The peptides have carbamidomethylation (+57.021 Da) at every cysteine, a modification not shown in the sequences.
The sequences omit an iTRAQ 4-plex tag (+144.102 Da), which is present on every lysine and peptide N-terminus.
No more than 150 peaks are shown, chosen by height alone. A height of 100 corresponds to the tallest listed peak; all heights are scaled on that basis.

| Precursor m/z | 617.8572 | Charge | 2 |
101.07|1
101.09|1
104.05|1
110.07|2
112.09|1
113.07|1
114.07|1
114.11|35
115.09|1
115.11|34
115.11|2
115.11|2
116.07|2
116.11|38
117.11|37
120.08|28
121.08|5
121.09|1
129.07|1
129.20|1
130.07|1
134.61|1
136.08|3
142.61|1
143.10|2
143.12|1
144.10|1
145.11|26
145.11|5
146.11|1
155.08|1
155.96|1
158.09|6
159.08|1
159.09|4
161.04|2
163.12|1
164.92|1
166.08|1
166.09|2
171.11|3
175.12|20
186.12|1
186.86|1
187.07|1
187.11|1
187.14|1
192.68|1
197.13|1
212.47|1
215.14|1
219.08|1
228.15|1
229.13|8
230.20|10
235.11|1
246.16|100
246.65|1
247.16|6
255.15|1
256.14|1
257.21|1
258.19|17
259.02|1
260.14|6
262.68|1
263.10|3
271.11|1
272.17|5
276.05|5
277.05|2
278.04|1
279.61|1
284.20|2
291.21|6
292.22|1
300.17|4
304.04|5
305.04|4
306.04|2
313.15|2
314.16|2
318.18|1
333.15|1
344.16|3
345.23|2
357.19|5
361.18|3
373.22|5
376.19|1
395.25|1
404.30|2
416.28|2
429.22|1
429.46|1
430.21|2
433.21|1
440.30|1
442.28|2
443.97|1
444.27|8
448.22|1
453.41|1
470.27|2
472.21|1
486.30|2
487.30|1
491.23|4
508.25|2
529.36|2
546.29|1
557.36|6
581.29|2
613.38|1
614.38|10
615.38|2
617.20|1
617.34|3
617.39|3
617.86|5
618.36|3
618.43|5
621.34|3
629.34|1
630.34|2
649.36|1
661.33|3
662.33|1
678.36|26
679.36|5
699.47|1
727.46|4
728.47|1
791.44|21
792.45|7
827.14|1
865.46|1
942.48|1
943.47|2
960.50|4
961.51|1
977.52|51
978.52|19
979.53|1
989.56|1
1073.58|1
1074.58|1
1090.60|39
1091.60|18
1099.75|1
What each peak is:
| m/z | ion |
|---|---|
| 175.12 | y1 |
| 246.16 | y2 |
| 361.18 | y3 |
| 508.25 | y4 |
| 621.34 | y5 |
| 678.36 | y6 |
| 791.44 | y7 |
| 977.52 | y8 |
| 258.19 | b1 |
| 444.27 | b2 |
| 557.36 | b3 |
| 614.38 | b4 |
| 727.46 | b5 |
| 989.56 | b7 |
| 158.09 | y1-NH3 |
| 228.15 | y2-H2O |
| 229.13 | y2-NH3 |
| 344.16 | y3-NH3 |
| 491.23 | y4-NH3 |
| 661.33 | y6-NH3 |
| 960.50 | y8-NH3 |
| 230.20 | a1 |
| 416.28 | a2 |
| 529.36 | a3 |
| 699.47 | a5 |
| 617.86 | p(2+) |
| 143.12 | internal-LG-CO |
| 159.08 | internal-DA-CO |
| 171.11 | internal-LG |
| 187.07 | internal-DA |
| 235.11 | internal-FD-CO |
| 263.10 | internal-FD |
| 272.17 | internal-WL-CO |
| 284.20 | internal-LGL |
| 300.17 | internal-WL |
| 318.18 | internal-GLF |
| 357.19 | internal-WLG |
| 376.19 | internal-LFD |
| 433.21 | internal-GLFD |
| 470.27 | internal-WLGL |
| 112.09 | imm R-NH3 |
| 120.08 | imm F |
| 159.09 | imm W |
| 145.11 | cleaved tag |
| 114.11 | reporter ion |
| 115.11 | reporter ion |
| 115.11 | reporter ion |
| 115.11 | reporter ion |
| 116.11 | reporter ion |
| 117.11 | reporter ion |
| 121.08 | imm F isotope |
| 146.11 | cleaved tag isotope |
| 247.16 | y2 isotope |
| 615.38 | b4 isotope |
| 618.36 | p(2+) isotope |
| 662.33 | y6-NH3 isotope |
| 679.36 | y6 isotope |
| 728.47 | b5 isotope |
| 792.45 | y7 isotope |
| 961.51 | y8-NH3 isotope |
| 978.52 | y8 isotope |
| 979.53 | y8 2nd isotope |
Interpretation: IWLGLFDAR - confident
Mods: only the fixed ones; Elemental formula: C57[13C]3H91N14[15N]O13; Calculated monoisotopic mass: 1233.6992 Da; Mass error: +0.5 ppm; Explained intensity: 76%; Bond coverage: 8 of 8; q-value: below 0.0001; Measured neutral mass: 1233.700 Da

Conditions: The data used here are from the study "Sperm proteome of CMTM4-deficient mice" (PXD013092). Source species: Mus musculus. Experimental condition: material: sperm; itraq mix: Cmtm4 knockout and wild type. Cleavage enzyme: trypsin. Measurements were performed with Q Exactive as the instrument.